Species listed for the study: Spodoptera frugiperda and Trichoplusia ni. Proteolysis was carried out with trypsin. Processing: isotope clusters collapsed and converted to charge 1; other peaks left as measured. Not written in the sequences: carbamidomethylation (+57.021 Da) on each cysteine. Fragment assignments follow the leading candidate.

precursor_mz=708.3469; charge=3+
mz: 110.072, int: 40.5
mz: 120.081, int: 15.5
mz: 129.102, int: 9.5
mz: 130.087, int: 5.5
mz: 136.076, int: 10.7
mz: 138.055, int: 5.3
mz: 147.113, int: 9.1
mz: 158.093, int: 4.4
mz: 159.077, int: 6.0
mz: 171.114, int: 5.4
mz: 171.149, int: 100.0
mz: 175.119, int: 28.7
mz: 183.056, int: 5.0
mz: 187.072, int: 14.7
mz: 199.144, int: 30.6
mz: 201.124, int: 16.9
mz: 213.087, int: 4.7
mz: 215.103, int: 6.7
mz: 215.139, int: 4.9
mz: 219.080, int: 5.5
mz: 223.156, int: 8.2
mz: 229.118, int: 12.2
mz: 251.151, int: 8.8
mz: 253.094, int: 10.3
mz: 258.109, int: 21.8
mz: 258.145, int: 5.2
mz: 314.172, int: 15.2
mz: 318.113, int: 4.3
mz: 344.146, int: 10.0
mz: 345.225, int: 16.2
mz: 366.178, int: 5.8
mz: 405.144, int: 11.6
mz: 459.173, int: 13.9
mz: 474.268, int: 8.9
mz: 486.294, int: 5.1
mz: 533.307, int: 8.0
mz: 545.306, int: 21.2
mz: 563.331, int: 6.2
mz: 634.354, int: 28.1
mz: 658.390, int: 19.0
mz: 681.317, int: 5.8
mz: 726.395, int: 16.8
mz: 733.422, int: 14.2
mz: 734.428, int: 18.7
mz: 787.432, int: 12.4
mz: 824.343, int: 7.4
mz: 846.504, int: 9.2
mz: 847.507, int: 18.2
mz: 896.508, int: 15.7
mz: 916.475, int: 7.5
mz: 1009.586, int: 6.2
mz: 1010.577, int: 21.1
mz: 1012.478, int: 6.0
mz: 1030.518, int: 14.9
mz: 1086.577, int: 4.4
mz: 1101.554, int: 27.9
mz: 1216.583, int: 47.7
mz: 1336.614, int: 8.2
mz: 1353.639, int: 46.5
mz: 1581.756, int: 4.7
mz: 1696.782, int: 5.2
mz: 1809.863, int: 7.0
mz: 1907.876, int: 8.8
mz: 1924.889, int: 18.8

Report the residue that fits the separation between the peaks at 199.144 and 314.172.
Observed difference: 115.028. Matching residue: aspartate (D). Residue mass: 115.027.

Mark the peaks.
175.119 -> y1 +R; 345.225 -> y3 +AV; 474.268 -> y4 +E; 545.306 -> y5 +A; 658.390 -> y6 +L; 787.432 -> y7 +E; 916.475 -> y8 +E; 1030.518 -> y9 +N; 1101.554 -> y10 +A; 1216.583 -> y11 +D; 1353.639 -> y12 +H; 1581.756 -> y14 +DL; 1696.782 -> y15 +D; 1809.863 -> y16 +L; 1924.889 -> y17 +D; 1012.478 -> y18^2 +V; 199.144 -> b2 +VV; 314.172 -> b3 +D; 1336.614 -> b12; 158.093 -> y1-NH3; 1907.876 -> y17-NH3; 171.149 -> a2; 159.077 -> internal-DA-CO; 171.114 -> internal-AV; 187.072 -> internal-DA; 201.124 -> internal-DL-CO; 215.103 -> internal-VD; 223.156 -> internal-LH-CO; 229.118 -> internal-DL; 251.151 -> internal-LH; 253.094 -> internal-HD; 344.146 -> internal-DLD; 366.178 -> internal-DLH; 459.173 -> internal-DLDD; 110.072 -> immonium H

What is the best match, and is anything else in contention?
VVDLDDLHDANEELAEAVR
How sure: very high
Competing matches: none found

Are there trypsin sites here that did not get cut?
No missed cleavages.

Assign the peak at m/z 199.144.
The ion observed at m/z 199.144 is b2. It represents the first 2 residues (VV), charge 1+.